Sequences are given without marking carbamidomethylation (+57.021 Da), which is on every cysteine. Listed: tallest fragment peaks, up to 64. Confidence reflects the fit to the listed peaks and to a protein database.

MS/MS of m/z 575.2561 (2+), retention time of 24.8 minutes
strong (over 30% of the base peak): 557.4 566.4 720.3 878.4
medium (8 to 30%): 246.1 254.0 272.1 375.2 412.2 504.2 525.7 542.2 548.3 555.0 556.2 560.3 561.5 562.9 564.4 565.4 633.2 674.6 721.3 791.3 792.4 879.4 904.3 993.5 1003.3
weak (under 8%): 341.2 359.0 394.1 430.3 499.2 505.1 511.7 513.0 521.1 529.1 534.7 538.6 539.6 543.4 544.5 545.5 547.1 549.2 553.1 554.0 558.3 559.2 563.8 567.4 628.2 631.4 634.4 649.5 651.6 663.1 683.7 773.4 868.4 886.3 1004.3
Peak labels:
246.1 → y2+ +AR
375.2 → y3+ +E
504.2 → y4+ +E
633.2 → y5+ +E
720.3 → y6+ +S
791.3 → y7+ +A
878.4 → y8+ +S
993.5 → y9+ +D
272.1 → b2+ +(fo)-KD
359.0 → b3+ +S
430.3 → b4+ +A
904.3 → b8+
254.0 → b2-H2O+
341.2 → b3-H2O+
412.2 → b4-H2O+
499.2 → b5-H2O+
628.2 → b6-H2O+
886.3 → b8-H2O+
566.4 → precursor-H2O++
505.1 → y4+ iso1
634.4 → y5+ iso1
721.3 → y6+ iso1
792.4 → y7+ iso1
879.4 → y8+ iso1
Interpretation: (fo)-KDSASEEEAR 0.50; or K(fo)DSASEEEAR 0.35
Source protein: Cell growth-regulating nucleolar protein (LYAR, Q9NX58)
Protein positions: 256-265
Organism: Homo sapiens

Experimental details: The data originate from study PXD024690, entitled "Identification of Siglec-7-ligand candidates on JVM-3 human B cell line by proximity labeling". Organism of origin: Homo sapiens. Sample conditions: strain: JVM-3; material: cells; treatment: Siglec-7(R124A)-Fc binding-deficient control bait; extract: streptavidin pull-down of proximity-biotinylated proteins. The proteins underwent trypsin digestion. The instrument in this experiment was LTQ Orbitrap Elite; ions were fragmented by CID. Fragment masses are of low resolution, good to about 0.5 m/z.